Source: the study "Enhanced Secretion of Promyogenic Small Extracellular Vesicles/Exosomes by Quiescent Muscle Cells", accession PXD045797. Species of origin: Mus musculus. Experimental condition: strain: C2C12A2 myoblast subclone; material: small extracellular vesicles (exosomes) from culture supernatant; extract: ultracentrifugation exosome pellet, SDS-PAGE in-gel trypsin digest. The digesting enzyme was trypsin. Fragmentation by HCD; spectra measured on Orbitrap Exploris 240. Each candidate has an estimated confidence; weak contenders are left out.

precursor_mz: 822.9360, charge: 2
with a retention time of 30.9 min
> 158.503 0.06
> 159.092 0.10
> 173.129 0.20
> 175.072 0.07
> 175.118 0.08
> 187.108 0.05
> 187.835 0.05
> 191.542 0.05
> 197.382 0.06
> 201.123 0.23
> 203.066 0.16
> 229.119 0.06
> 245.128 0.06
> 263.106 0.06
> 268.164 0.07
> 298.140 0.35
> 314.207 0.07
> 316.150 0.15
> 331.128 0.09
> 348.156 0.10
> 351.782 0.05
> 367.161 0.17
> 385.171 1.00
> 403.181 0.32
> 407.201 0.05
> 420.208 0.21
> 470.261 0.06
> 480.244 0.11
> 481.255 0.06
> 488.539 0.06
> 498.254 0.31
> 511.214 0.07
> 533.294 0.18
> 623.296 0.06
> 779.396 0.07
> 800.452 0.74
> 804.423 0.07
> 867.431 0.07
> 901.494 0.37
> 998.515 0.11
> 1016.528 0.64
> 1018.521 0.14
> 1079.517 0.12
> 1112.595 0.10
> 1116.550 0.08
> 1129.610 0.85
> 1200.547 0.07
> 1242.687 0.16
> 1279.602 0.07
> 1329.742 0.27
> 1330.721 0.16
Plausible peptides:
1. DSISIIDTPGILSGEK (almost certain, 99%)
PTMs: none | Calculated monoisotopic mass: 1643.8618 Da | Protein: EH domain-containing protein 1 (Ehd1, Q9WVK4) | Measured neutral mass: 1643.857 Da | Specificity: one end was not made by the enzyme | Order taken from the database: D1-S2, P9-I11, S13-K16
Ion assignments:
- b4-H2O, 385.171
- y11, 1129.610
- y8, 800.452
- y10, 1016.528
- y9, 901.494
- b3-H2O, 298.140
- b4, 403.181
- b5-H2O, 498.254
- SI internal, 201.123
- y4, 420.208
- SI-CO internal, 173.129
- y5, 533.294
- y12, 1242.687
- b2, 203.066
- b3, 316.150
- y10-H2O, 998.515
- b11, 1112.595
- a2, 175.072
- PGI internal, 268.164
- ISI internal, 314.207
- ID internal, 229.119